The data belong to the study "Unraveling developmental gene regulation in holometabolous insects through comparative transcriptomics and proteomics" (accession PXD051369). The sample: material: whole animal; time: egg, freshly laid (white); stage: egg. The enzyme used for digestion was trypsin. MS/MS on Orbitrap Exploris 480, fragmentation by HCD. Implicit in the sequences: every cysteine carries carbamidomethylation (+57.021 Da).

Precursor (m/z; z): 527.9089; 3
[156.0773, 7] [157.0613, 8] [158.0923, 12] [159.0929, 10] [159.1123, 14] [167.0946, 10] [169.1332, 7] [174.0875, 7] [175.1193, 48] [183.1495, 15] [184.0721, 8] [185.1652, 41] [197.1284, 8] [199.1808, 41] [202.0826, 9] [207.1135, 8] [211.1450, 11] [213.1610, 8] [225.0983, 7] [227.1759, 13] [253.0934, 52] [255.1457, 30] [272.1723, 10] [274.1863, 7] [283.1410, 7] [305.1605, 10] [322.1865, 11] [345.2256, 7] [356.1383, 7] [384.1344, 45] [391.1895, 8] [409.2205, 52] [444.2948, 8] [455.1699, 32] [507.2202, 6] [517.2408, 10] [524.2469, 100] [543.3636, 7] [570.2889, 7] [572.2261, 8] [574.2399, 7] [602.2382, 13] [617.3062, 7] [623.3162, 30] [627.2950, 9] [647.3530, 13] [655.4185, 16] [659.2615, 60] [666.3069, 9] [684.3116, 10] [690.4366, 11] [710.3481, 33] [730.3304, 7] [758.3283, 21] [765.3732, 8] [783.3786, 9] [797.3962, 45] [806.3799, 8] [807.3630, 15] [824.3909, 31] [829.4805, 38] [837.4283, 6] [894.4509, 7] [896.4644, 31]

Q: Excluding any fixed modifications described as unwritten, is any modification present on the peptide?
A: None to report.

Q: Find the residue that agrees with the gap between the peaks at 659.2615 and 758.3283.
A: For a gap of 99.0668, the match is valine (V), with residue mass 99.0684.

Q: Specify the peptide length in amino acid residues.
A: Its length is 14 residues.

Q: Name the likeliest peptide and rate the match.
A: DHMAFGVNSVDSFR [99%]

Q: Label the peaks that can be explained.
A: {"158.0923": "y1-NH3", "174.0875": "int(NS-CO)", "175.1193": "y1", "184.0721": "int(NS-H2O)", "202.0826": "int(NS)", "225.0983": "a2", "253.0934": "b2", "305.1605": "y2-NH3", "322.1865": "y2", "356.1383": "a3", "384.1344": "b3", "409.2205": "y3", "455.1699": "b4", "507.2202": "y4-NH3", "524.2469": "y4", "602.2382": "b5", "623.3162": "y5", "659.2615": "b6", "710.3481": "y6", "730.3304": "a7", "758.3283": "b7", "806.3799": "y7-H2O", "807.3630": "y7-NH3", "824.3909": "y7"}

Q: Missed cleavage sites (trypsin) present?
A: The peptide contains none.